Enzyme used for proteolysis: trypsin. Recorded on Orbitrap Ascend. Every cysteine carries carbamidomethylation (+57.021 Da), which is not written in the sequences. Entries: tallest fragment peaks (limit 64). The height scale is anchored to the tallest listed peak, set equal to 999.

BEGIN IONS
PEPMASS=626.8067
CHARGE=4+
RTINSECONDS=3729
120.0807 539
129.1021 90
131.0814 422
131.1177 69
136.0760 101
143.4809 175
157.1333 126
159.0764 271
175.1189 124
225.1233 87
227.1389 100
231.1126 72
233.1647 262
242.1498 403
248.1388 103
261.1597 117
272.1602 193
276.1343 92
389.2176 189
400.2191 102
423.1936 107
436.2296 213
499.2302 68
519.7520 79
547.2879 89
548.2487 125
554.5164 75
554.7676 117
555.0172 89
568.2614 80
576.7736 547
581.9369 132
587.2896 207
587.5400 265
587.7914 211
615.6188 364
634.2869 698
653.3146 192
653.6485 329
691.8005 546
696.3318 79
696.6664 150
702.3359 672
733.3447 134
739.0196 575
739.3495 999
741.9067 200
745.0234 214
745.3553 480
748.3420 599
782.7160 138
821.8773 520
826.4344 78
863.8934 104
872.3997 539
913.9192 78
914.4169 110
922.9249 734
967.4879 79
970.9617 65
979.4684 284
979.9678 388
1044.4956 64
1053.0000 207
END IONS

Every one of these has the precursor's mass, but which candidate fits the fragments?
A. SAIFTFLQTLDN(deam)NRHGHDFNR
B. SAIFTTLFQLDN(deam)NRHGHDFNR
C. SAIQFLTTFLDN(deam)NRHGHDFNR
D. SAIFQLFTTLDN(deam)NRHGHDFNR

C, that is, SAIQFLTTFLDN(deam)NRHGHDFNR.

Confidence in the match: 90%
Alternatives: SAIQFLTTFLDNN(deam)RHGHDFNR, 5%
Fragment annotation under the best match: F immonium at 120.0807, a2 at 131.0814, b2 at 159.0764, y1 at 175.1189, internal FL-CO at 233.1647, internal IQ at 242.1498, internal FL at 261.1597, b3 at 272.1602, y4^2 at 276.1343, internal IQF at 389.2176, b4 at 400.2191, y10^3 at 423.1936, y3 at 436.2296, y12^3 at 499.2302, y8^2 at 519.7520, b5 at 547.2879, y13^3 at 548.2487, y9-NH3^2 at 568.2614, y9^2 at 576.7736, y14^3 at 581.9369, y19^4 at 587.2896, y19^4+i at 587.5400, y19^4+2i at 587.7914, y15^3 at 615.6188, y10^2 at 634.2869, y16^3 at 653.3146, y16^3+i at 653.6485, y11^2 at 691.8005, y17^3 at 702.3359, b19^3 at 739.3495, y18^3 at 745.0234, y18^3+i at 745.3553, y12^2 at 748.3420, y19^3 at 782.7160, y13^2 at 821.8773, y14-NH3^2 at 863.8934, y14^2 at 872.3997, y15-H2O^2 at 913.9192, y15-NH3^2 at 914.4169, y15^2 at 922.9249, y16-NH3^2 at 970.9617, y16^2 at 979.4684, y16^2+i at 979.9678, y17-NH3^2 at 1044.4956, y17^2 at 1053.0000